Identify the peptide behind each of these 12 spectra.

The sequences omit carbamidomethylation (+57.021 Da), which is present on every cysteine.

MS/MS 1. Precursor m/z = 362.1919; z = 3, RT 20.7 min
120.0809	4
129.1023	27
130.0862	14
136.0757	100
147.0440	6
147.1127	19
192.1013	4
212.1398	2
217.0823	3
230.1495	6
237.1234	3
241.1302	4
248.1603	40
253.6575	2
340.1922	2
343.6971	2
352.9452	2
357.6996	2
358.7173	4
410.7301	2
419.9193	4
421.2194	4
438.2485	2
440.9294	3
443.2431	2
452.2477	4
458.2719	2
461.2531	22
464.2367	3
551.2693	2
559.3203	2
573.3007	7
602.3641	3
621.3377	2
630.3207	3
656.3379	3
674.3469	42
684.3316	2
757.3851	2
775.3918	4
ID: YTRLSTDTK
Chance of being right: 99%
Error: -2.0 ppm
Cleavages seen: 7 of 8
Interpreted peaks: 136.0757 Imm-Y, 248.1603 y2, 129.1023 y1-18, 461.2531 y8^2+, 147.1127 y1, 130.0862 y1-17, 230.1495 y2-18, 421.2194 b3, 452.2477 y8-18^2+, 237.1234 a2, 217.0823 int TD, 464.2367 y4, 458.2719 int TRLS, 551.2693 y5, 410.7301 y7^2+, 621.3377 b5

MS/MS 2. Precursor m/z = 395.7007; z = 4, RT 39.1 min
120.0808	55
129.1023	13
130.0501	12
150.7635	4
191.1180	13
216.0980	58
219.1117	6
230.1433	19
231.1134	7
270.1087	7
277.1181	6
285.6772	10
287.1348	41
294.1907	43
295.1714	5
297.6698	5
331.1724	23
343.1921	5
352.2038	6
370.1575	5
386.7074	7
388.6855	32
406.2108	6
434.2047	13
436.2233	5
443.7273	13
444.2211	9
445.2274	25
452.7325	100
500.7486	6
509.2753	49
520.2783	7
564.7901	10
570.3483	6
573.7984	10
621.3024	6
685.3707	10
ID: SQAFELDSDARRGK
Chance of being right: 90%
Error: -0.8 ppm
Cleavages seen: 6 of 13
Interpreted peaks: 452.7325 y8^2+, 216.0980 b2, 120.0808 Imm-F, 509.2753 y9^2+, 294.1907 y5^2+, 287.1348 b3, 434.2047 b4, 191.1180 int AF-28, 443.7273 y8-18^2+, 129.1023 y1-18, 573.7984 y10^2+, 564.7901 y10-18^2+, 285.6772 y5-17^2+, 685.3707 y6-17, 444.2211 y8-17^2+, 270.1087 b3-17, 386.7074 y7-17^2+, 570.3483 y5-17, 219.1117 int AF, 406.2108 a4, 277.1181 int FE, 343.1921 y6-17^2+

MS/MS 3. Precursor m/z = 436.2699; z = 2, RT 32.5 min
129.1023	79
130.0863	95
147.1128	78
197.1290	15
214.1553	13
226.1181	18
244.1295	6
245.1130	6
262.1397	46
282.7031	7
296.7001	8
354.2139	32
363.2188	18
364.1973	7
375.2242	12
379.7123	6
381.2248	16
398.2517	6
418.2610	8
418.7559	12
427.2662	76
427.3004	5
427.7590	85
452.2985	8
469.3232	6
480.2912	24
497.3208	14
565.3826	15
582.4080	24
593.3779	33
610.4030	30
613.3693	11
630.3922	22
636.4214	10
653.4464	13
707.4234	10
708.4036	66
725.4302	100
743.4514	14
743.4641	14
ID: QLRVLDK
Chance of being right: 99%
Error: -4.0 ppm
Cleavages seen: 5 of 6
Interpreted peaks: 725.4302 b6, 130.0863 y1-17, 427.7590 precursor-17^2+, 129.1023 y1-18, 147.1128 y1, 427.2662 precursor-18^2+, 708.4036 b6-17, 262.1397 y2, 593.3779 b5-17, 354.2139 b6-18^2+, 610.4030 b5, 480.2912 b4-17, 582.4080 a5, 630.3922 y5, 363.2188 b6^2+, 381.2248 b3-17, 497.3208 b4, 214.1553 a2, 375.2242 y3, 613.3693 y5-17, 707.4234 b6-18, 296.7001 b5-18^2+, 469.3232 a4, 245.1130 y2-17, 244.1295 y2-18, 398.2517 b3

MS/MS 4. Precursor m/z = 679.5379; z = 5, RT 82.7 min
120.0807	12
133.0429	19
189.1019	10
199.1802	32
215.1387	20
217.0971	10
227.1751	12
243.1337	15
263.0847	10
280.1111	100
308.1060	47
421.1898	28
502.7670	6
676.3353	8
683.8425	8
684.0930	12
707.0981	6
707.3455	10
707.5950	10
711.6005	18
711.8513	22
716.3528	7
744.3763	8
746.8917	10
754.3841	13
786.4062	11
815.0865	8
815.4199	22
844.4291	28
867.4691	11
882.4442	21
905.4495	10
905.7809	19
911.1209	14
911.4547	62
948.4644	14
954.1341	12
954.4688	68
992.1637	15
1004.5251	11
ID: CFLLESNSSSVRWQAHCLTLHIYRNSSK
Chance of being right: 90%
Error: +0.7 ppm
Cleavages seen: 8 of 27
Interpreted peaks: 280.1111 a2, 308.1060 b2, 421.1898 b3, 133.0429 a1, 911.1209 y23^3+, 754.3841 y6, 954.1341 y24^3+, 120.0807 Imm-F, 867.4691 y7, 1004.5251 y8, 815.0865 y20^3+, 502.7670 y8^2+

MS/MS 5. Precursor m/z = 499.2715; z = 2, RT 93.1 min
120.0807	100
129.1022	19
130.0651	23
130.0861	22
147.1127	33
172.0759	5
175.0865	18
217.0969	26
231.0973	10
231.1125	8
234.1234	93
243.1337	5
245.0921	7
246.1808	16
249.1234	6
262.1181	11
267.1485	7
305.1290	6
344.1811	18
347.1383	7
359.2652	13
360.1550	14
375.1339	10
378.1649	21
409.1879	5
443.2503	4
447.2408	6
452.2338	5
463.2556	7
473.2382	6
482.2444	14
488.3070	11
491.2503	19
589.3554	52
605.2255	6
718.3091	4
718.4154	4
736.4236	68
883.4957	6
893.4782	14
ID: NFFTELVK
Chance of being right: 99%
Error: +0.4 ppm
Cleavages seen: 7 of 7
Interpreted peaks: 120.0807 Imm-F, 234.1234 a2, 736.4236 y6, 589.3554 y5, 147.1127 y1, 130.0861 y1-17, 378.1649 int FTE, 129.1022 y1-18, 491.2503 int FTEL, 344.1811 int TEL, 246.1808 y2, 360.1550 int FTE-18, 359.2652 y3, 262.1181 b2, 488.3070 y4, 231.0973 int TE, 231.1125 int FT-18, 245.0921 b2-17, 883.4957 y7, 249.1234 int FT, 243.1337 int EL, 409.1879 b3, 443.2503 int TELV, 718.4154 y6-18

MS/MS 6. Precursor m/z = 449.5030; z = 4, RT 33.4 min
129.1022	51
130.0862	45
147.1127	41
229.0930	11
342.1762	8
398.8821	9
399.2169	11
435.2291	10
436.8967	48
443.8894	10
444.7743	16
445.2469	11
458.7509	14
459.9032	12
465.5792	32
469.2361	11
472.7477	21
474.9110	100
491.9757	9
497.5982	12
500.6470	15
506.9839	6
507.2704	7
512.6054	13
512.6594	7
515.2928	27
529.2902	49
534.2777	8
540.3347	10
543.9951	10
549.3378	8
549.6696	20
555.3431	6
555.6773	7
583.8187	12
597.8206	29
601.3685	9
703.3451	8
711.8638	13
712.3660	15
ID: VNRRESTTLHNNLLK
Chance of being right: 99%
Error: -1.7 ppm
Cleavages seen: 7 of 14
Interpreted peaks: 474.9110 b12^3+, 129.1022 y1-18, 529.2902 b9^2+, 436.8967 b11^3+, 130.0862 y1-17, 147.1127 y1, 597.8206 b10^2+, 472.7477 b8^2+, 712.3660 b12^2+ isotope, 711.8638 b12^2+, 512.6054 b13^3+, 445.2469 precursor-17^4+, 229.0930 int NN, 399.2169 b10^3+ isotope, 398.8821 b10^3+, 601.3685 y5, 342.1762 int NNL, 703.3451 b12-17^2+

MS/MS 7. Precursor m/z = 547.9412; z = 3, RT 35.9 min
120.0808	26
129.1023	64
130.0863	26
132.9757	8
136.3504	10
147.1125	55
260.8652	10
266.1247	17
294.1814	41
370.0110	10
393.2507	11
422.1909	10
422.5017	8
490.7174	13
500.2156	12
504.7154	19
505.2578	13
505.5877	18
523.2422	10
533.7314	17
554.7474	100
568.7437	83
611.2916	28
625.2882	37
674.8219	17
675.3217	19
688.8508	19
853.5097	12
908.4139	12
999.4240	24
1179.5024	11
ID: AGHLRCSGCHIVFK
Chance of being right: 90%
Error: -0.6 ppm
Cleavages seen: 7 of 13
Interpreted peaks: 568.7437 b10^2+, 129.1023 y1-18, 147.1125 y1, 294.1814 y2, 625.2882 b11^2+, 130.0863 y1-17, 120.0808 Imm-F, 999.4240 b9, 675.3217 b12^2+ isotope, 688.8508 y11^2+, 505.5877 y12^3+ isotope, 674.8219 b12^2+, 266.1247 b3, 505.2578 y12^3+, 500.2156 b9^2+, 393.2507 y3

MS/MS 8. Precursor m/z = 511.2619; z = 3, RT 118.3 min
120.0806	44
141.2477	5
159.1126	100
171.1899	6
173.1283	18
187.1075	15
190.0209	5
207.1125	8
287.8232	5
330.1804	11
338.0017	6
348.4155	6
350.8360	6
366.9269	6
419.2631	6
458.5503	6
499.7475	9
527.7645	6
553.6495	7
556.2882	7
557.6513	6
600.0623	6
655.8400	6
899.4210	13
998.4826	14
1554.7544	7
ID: SVFSIVMNHLTHF
Chance of being right: 90%
Error: -0.9 ppm
Cleavages seen: 4 of 12
Interpreted peaks: 159.1126 a2, 120.0806 Imm-F, 187.1075 b2, 998.4826 y8, 899.4210 y7, 499.7475 y8^2+, 556.2882 y9^2+

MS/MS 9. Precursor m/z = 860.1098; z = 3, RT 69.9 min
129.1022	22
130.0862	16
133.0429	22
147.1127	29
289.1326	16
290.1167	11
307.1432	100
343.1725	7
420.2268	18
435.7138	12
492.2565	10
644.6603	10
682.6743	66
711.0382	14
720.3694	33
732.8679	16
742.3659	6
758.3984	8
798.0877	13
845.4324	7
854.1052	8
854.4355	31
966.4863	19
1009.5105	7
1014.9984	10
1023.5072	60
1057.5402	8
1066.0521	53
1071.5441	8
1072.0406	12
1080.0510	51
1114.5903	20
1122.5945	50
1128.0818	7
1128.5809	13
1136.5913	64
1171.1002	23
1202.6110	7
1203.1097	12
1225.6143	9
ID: ADRVYHQLMGHRPQLENLLCK
Chance of being right: 99%
Error: +0.7 ppm
Cleavages seen: 11 of 20
Interpreted peaks: 307.1432 y2, 1136.5913 b19^2+, 1023.5072 b17^2+, 1080.0510 b18^2+, 854.4355 precursor-17^3+, 147.1127 y1, 133.0429 Imm-C(cam), 129.1022 y1-18, 1114.5903 y9, 966.4863 b16^2+, 420.2268 y3, 130.0862 y1-17, 732.8679 b12^2+, 289.1326 y2-18, 1128.5809 b19-17^2+ isotope, 798.0877 y19^3+, 1072.0406 b18-17^2+ isotope, 435.7138 b7^2+, 290.1167 y2-17, 1014.9984 b17-17^2+, 492.2565 b8^2+, 854.1052 precursor-18^3+, 1071.5441 b18-17^2+, 1128.0818 b19-17^2+, 343.1725 b3, 742.3659 b6

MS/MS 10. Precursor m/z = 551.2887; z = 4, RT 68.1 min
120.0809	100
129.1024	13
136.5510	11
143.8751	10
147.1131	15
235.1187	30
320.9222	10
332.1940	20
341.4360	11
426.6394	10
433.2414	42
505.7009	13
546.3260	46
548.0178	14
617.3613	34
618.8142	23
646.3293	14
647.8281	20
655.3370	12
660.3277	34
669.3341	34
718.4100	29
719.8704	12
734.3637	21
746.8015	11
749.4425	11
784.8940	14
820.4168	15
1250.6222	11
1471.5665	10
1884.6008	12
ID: HPVLCVTRDGTTFTAITGQK
Chance of being right: 90%
Error: -0.3 ppm
Cleavages seen: 9 of 19
Interpreted peaks: 120.0809 Imm-F, 546.3260 y5, 433.2414 y4, 660.3277 b12-18^2+, 617.3613 y6, 669.3341 b12^2+, 235.1187 b2, 718.4100 y7, 618.8142 b11^2+, 734.3637 b13-17^2+, 332.1940 y3, 147.1131 y1, 129.1024 y1-18

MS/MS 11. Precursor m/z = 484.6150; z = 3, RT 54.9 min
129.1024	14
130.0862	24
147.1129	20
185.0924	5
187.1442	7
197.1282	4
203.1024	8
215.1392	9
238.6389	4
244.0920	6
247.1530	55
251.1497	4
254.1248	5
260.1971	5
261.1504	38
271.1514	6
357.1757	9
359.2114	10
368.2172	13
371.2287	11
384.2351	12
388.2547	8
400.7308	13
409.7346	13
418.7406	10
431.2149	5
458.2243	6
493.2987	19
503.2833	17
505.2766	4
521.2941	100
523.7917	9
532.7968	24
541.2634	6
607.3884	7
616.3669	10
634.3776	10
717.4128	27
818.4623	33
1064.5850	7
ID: NRLHITTIDQLK
Chance of being right: 99%
Error: -1.7 ppm
Cleavages seen: 10 of 11
Interpreted peaks: 521.2941 b4, 261.1504 b4^2+, 818.4623 y7, 717.4128 y6, 532.7968 b9^2+, 130.0862 y1-17, 147.1129 y1, 493.2987 a4, 503.2833 y4, 129.1024 y1-18, 409.7346 y7^2+, 400.7308 y7-18^2+, 368.2172 b6^2+, 384.2351 b3, 371.2287 y3-17, 634.3776 b5, 359.2114 y6^2+, 616.3669 y5, 418.7406 b7^2+, 215.1392 int IT, 357.1757 int IDQ, 523.7917 b9-18^2+, 388.2547 y3, 203.1024 int TT, 187.1442 int IT-28, 1064.5850 b9, 244.0920 int DQ, 458.2243 int TIDQ, 271.1514 b2, 254.1248 b2-17, 260.1971 y2, 431.2149 int TTID, 185.0924 int TT-18, 251.1497 int LH, 197.1282 int IT-18

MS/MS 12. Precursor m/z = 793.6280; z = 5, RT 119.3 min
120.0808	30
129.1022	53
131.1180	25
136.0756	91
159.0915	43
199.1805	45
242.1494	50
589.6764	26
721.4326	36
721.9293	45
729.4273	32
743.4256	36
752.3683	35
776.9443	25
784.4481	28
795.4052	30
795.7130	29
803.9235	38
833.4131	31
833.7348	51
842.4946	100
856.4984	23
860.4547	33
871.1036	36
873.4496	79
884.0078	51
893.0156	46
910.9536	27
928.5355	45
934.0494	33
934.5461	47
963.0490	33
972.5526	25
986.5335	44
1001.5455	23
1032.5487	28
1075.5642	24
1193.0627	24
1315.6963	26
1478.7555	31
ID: KLLEEQGIFLRASVVTASSGSALQYDTLISLM[Oxidation]EHLK
Chance of being right: 90%
Error: +0.2 ppm
Cleavages seen: 9 of 35
Interpreted peaks: 842.4946 b15^2+, 136.0756 Imm-Y, 873.4496 y7, 129.1022 y1-18, 884.0078 b16-18^2+, 242.1494 int LQ, 893.0156 b16^2+, 928.5355 b17^2+, 986.5335 y8, 743.4256 b13^2+, 860.4547 y14^2+, 963.0490 b18-18^2+, 1478.7555 y12, 120.0808 Imm-F, 795.4052 y13-17^2+, 784.4481 b14-17^2+, 1315.6963 y11

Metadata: The peptides come from proteins digested with trypsin. Note that the data were acquired on Orbitrap Exploris 480 with HCD fragmentation.